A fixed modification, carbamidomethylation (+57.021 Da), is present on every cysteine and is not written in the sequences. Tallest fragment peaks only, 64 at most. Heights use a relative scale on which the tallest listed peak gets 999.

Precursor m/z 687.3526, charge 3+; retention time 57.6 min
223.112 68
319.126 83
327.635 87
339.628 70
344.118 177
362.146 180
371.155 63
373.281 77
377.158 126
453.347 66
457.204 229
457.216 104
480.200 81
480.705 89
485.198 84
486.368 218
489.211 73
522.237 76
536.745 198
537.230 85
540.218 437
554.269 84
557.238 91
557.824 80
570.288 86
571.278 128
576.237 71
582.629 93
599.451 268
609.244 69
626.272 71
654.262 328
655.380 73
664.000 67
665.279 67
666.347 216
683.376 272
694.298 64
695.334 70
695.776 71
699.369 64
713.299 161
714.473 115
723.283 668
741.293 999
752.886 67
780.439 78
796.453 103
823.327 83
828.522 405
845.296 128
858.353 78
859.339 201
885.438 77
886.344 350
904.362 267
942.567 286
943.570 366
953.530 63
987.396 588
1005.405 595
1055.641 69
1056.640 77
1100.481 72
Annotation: 373.281 [y3 +LIK] | 486.368 [y4 +L] | 599.451 [y5 +I] | 714.473 [y6 +D] | 828.522 [y7 +N] | 942.567 [y8 +N] | 1055.641 [y9 +I] | 904.362 [b7] | 1005.405 [b8 +T] | 987.396 [b8-H2O] | 1100.481 [b9-H2O] | 665.279 [b11-NH3++] | 344.118 [internal NND] | 453.347 [internal ILLI] | 457.204 [internal INND] | 1056.640 [y9 isotope]
First choice: HPNFNM(+15.99)FTINNDILLIK
Posterior probability: 0.90
PTMs: oxidation on M6; Calculated monoisotopic mass: 2059.0561 Da; Precursor mass error: -9.8 ppm; Intensity explained: 33%; Cleavages seen: 8 of 16; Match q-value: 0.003; Order not fixed by the main ion series: H1-F7, L15-K17

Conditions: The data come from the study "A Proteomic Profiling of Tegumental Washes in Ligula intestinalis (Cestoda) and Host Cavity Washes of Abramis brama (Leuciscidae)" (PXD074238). The sample: extract: PBS wash with protease inhibitors. The protein sample was treated with trypsin for digestion. The instrument was timsTOF Pro.